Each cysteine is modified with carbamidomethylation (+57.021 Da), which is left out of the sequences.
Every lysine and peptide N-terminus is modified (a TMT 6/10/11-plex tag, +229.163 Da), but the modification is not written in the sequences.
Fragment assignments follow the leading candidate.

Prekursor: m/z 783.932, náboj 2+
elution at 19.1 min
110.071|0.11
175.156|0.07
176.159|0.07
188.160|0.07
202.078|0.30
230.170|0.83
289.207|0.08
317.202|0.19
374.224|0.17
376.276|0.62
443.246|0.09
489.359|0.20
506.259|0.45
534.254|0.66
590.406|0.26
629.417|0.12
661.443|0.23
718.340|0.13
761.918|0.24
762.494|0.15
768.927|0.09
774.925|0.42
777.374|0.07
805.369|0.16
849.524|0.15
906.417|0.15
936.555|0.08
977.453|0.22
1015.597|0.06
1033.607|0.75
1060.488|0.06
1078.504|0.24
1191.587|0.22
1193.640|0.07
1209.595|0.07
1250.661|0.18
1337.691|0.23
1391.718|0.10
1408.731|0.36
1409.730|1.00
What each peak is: 376.276 y1 +K; 489.359 y2 +L; 590.406 y3 +T; 661.443 y4 +A; 762.494 y5 +T; 849.524 y6 +S; 936.555 y7 +S; 1033.607 y8 +P; 1193.640 y9 +C; 1250.661 y10 +G; 317.202 b1 +S; 374.224 b2 +G; 534.254 b3 +C; 718.340 b5 +PS; 805.369 b6 +S; 906.417 b7 +T; 977.453 b8 +A; 1078.504 b9 +T; 1191.587 b10 +L; 1015.597 y8-H2O; 1060.488 b9-H2O; 289.207 a1; 506.259 a3; 777.374 a6; 774.925 parent-H2O²⁺; 230.170 whole tag
Possible identities:
#1 SGCPSSTATLK: 0.99
Mods: only the fixed ones
Theoretical neutral mass: 1565.8489 Da
Bonds covered: 10 of 10
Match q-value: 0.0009
Neutral mass: 1565.849 Da
Cleavage: one end was not made by the enzyme
Order not shown by the fragments: none

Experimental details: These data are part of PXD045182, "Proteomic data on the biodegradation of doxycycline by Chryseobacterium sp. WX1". Material from Chryseobacterium sp. P567 was analysed. Sample details: strain: WX1; material: cells; time: 24 h; medium: doxycycline degradation medium. enzyme=trypsin. Instrument: Orbitrap Exploris 480 (fragmentation by HCD).